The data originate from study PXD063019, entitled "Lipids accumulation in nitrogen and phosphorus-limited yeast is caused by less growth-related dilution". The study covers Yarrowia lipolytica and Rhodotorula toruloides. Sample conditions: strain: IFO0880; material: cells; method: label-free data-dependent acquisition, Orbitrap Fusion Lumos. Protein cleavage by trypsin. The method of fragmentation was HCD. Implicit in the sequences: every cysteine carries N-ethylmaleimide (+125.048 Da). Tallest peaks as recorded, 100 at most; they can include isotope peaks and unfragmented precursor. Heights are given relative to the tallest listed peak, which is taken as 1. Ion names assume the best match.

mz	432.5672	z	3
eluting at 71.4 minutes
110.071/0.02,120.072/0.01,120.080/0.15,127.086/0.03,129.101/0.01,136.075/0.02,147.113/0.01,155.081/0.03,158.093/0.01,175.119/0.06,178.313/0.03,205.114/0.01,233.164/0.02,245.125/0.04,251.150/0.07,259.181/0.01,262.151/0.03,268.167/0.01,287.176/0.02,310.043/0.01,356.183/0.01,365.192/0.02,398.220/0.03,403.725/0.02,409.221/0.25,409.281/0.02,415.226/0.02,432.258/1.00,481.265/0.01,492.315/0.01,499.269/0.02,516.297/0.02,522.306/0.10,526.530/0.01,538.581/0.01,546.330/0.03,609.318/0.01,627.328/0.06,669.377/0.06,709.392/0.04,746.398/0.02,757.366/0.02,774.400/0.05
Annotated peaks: 110.07 -> imm. H, 120.08 -> imm. F, 158.09 -> y1-17, 175.12 -> y1, 205.11 -> y3(2+), 245.13 -> y2-17, 251.15 -> b2, 262.15 -> y2, 398.22 -> b3, 409.22 -> y3, 499.27 -> b4, 522.31 -> y4, 609.32 -> b5-18, 627.33 -> b5, 669.38 -> y5, 746.40 -> a6, 757.37 -> b6-17, 774.40 -> b6
Possible peptides:
  LHFTQFLFSR	99%
Chemical formula: C63H90N16O14
Calculated monoisotopic mass: 1294.6822 Da
Error: -1.9 ppm
Matched intensity: 41%
Cleavages seen: 8 of 9